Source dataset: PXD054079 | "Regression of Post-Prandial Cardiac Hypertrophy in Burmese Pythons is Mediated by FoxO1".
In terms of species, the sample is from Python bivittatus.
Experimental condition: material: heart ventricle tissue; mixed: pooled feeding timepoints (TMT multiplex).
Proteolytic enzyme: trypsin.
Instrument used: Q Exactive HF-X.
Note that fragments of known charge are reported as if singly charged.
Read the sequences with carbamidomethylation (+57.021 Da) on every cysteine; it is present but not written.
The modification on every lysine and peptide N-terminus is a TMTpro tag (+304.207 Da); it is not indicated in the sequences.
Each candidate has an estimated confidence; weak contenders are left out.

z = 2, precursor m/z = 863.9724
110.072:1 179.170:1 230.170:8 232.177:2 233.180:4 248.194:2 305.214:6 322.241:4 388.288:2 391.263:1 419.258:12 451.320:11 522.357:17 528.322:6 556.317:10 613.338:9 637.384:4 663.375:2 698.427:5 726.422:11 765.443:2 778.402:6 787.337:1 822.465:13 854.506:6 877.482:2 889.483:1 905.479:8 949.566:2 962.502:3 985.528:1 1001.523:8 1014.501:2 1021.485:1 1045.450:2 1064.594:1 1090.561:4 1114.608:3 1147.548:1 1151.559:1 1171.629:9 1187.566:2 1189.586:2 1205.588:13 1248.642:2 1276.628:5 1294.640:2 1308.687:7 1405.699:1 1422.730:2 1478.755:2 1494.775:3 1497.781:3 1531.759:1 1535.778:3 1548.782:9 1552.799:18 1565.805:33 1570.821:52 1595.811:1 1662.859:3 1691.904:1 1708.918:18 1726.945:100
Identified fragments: none made
Proposed sequence: not identified
Precursor neutral mass: 1725.930 Da